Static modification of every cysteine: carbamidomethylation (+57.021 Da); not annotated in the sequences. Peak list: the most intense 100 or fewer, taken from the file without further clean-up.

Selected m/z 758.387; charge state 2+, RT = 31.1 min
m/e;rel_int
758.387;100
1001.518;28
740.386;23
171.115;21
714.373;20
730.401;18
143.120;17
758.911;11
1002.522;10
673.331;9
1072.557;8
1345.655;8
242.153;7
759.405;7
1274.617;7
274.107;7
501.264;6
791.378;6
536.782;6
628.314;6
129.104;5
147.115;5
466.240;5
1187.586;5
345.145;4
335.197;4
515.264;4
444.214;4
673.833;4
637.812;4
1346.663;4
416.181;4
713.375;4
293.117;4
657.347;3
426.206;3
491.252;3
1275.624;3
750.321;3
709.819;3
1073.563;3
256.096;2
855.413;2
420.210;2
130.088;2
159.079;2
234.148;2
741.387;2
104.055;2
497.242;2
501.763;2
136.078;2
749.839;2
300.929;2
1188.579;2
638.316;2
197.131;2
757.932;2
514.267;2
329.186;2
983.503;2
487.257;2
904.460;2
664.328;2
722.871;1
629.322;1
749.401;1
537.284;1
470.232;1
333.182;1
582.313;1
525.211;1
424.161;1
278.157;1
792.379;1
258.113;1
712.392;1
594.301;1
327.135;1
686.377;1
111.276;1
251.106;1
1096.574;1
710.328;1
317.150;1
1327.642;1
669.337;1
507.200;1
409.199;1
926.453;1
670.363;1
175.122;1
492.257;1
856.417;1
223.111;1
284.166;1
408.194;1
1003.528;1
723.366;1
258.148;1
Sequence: AVASDAPIYHASGEK (almost certain)
Mods: none
Formula: C66H102N18O23
Monoisotopic mass: 1514.7365 Da
Explained intensity: 67%
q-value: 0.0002
Protein: Fructose-specific PTS transporter subunit EIIC (RAK27_05935, A0AAW9K4L0)
Position in protein: 269-283
Peaks accounted for:
758.387  precursor++
1001.518  y_9+
171.115  b_2+
143.120  a_2+
1002.522  y_9+ isotope
673.331  y_13++
1072.557  y_10+
1345.655  y_13+
242.153  b_3+
1274.617  y_12+
274.107  int(ASD)
501.264  y_9++
791.378  y_7+
536.782  y_10++
628.314  y_6+
129.104  y_1-H2O+
147.115  y_1+
1187.586  y_11+
345.145  int(ASDA)
444.214  b_5+
673.833  y_13++ isotope
637.812  y_12++
1346.663  y_13+ isotope
426.206  b_5-H2O+
491.252  y_5+
1275.624  y_12+ isotope
1073.563  y_10+ isotope
256.096  int(ASD-H2O)
420.210  y_4+
130.088  y_1-NH3+
159.079  int(AS)
497.242  b_6-H2O+
501.763  y_9++ isotope
136.078  imm(Y)
638.316  y_12++ isotope
329.186  b_4+
983.503  y_9-H2O+
904.460  y_8+
664.328  y_13-H2O++
722.871  y_14++
629.322  y_6+ isotope
537.284  y_10++ isotope
333.182  y_3+
582.313  int(PIYHA)
792.379  y_7+ isotope
594.301  y_11++
1327.642  y_13-H2O+
492.257  y_5+ isotope
1003.528  y_9+ 2nd isotope
723.366  y_14++ isotope
258.148  y_2-H2O+

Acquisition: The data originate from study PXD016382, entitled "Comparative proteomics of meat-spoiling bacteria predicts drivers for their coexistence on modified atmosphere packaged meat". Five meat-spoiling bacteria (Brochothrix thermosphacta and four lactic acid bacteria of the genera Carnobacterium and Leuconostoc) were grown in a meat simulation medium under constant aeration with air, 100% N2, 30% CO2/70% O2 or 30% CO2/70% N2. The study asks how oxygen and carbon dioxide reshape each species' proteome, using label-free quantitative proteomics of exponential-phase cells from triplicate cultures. Experimental condition: material: bacterial cells; medium: meat simulation medium; time: exponential growth phase. Digestion enzyme: trypsin. Instrument: Q Exactive HF-X; fragmentation: HCD.